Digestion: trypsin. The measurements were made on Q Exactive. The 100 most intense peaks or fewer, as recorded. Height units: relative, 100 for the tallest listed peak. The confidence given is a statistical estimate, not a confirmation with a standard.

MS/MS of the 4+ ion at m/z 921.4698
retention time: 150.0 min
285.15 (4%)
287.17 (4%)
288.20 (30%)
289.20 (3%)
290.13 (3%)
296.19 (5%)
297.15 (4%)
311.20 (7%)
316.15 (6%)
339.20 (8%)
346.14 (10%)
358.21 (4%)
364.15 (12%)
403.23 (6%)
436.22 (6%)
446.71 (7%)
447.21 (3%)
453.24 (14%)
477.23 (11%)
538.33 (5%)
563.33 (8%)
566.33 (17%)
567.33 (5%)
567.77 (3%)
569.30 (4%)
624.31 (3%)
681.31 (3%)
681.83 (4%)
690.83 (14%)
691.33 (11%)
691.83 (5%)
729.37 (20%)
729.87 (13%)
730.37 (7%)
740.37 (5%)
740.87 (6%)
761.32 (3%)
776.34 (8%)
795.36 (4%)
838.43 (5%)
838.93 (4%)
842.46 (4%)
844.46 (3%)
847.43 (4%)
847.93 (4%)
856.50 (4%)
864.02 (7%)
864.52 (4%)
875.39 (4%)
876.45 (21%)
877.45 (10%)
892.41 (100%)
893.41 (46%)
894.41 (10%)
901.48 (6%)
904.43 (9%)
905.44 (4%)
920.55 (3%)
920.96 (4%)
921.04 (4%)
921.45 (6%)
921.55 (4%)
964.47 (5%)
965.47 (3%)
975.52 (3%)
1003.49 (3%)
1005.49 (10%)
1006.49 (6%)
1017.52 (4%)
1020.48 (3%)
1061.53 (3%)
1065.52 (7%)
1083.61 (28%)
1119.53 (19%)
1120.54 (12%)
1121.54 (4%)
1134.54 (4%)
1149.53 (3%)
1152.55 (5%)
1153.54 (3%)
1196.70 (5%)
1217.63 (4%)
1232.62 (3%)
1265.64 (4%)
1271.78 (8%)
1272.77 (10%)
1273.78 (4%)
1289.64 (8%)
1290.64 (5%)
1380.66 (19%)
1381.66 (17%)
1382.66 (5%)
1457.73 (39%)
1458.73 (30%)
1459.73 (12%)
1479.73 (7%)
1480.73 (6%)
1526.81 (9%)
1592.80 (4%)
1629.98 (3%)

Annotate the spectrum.
y2 at 288.20, y3 at 403.23, y5 at 681.31, y6 at 795.36, y7 at 892.41, y7^2 at 446.71, y8 at 1005.49, y9 at 1119.53, y10 at 1232.62, y11 at 1289.64, y13 at 1457.73, y13^2 at 729.37, b3 at 364.15, b4 at 477.23, b8 at 964.47, b9 at 1065.52, b10 at 1152.55, b11 at 1265.64, b12 at 1380.66, b12^2 at 690.83, b13 at 1479.73, b13^2 at 740.37, b14 at 1592.80, b15^2 at 847.43, y7-17 at 875.39, b3-18 at 346.14, b10-18 at 1134.54, b10-18^2 at 567.77, b11-18^2 at 624.31, b12-18^2 at 681.83, b15-18^2 at 838.43, int(GIN) at 285.15, int(SLD) at 316.15, int(GIPA) at 339.20, int(PAGIN) at 453.24, int(PAGINI) at 566.33, y2 iso1 at 289.20, y7^2 iso1 at 447.21, int(PAGINI) iso1 at 567.33, b12^2 iso1 at 691.33, b12^2 iso2 at 691.83, y13^2 iso1 at 729.87, y13^2 iso2 at 730.37, b13^2 iso1 at 740.87, b15-18^2 iso1 at 838.93, b15^2 iso1 at 847.93, y7 iso1 at 893.41, y7 iso2 at 894.41, b8 iso1 at 965.47, y8 iso1 at 1006.49, y9 iso1 at 1120.54, y9 iso2 at 1121.54, b10 iso1 at 1153.54, y11 iso1 at 1290.64, b12 iso1 at 1381.66, b12 iso2 at 1382.66, y13 iso1 at 1458.73, y13 iso2 at 1459.73, b13 iso1 at 1480.73

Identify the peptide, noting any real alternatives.
  DTFLKPDFTSLDVLTFAGSGIPAGINIPNYDDIR, probability 0.99